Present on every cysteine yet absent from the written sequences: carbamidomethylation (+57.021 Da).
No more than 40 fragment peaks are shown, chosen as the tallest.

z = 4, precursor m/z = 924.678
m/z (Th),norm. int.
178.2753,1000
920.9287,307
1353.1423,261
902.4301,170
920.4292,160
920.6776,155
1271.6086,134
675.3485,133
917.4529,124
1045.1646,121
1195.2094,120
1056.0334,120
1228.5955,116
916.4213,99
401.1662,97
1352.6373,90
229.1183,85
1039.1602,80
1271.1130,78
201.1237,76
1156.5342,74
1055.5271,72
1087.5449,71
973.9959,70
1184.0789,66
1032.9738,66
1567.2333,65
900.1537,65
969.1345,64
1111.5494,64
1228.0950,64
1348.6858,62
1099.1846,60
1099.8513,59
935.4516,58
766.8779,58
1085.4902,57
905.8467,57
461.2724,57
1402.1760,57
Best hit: LDGDYNNTVYSSEQYIQELDKREDMIDQVSK (good)
Modified residues: none
Calculated mass: 3694.6945 Da
Share of listed intensity explained: 47%
Bond coverage: 12 of 30
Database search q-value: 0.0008
From protein: Structural maintenance of chromosomes protein 3 (SMC3, P47037)
Organism: Saccharomyces cerevisiae
Assignments:
mz,ion
201.1237,a2
229.1183,b2
401.1662,b4
461.2724,y4
917.4529,y15++
920.4292,prec-NH3++++
920.6776,prec-NH3++++ iso1
920.9287,prec-NH3++++ iso2
935.4516,y8
973.9959,y16++
1055.5271,y17++
1056.0334,y17++ iso1
1099.1846,y27+++
1156.5342,y29+++
1184.0789,y19++
1271.1130,y21++
1271.6086,y21++ iso1
1348.6858,y11
1352.6373,y22++
1353.1423,y22++ iso1
1402.1760,y23++

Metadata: Sample from Saccharomyces cerevisiae. Crosslinking mass spectrometry of purified Saccharomyces cerevisiae cohesin mixed with the replication fork factors Tof1-Csm3 and Chl1, with or without Mrc1, was used to map direct protein contacts between replisome components and cohesin. Crosslinked peptides were enriched by size exclusion chromatography fractionation before LC-MS. Purified proteins crosslinked with sulfo-SDA (UV 365 nm), acetone precipitated, reduced, alkylated, digested with LysC and trypsin, desalted on C18 StageTips, and fractionated by peptide size exclusion chromatography to enrich crosslinks; Orbitrap Fusion Lumos. Sample conditions: material: purified proteins (cohesin, Tof1-Csm3, Chl1); treatment: with Mrc1; extract: size exclusion chromatography crosslink enrichment; fraction: SEC fraction 7. The protein sample was treated with trypsin for digestion. For these measurements the instrument was Orbitrap Fusion Lumos.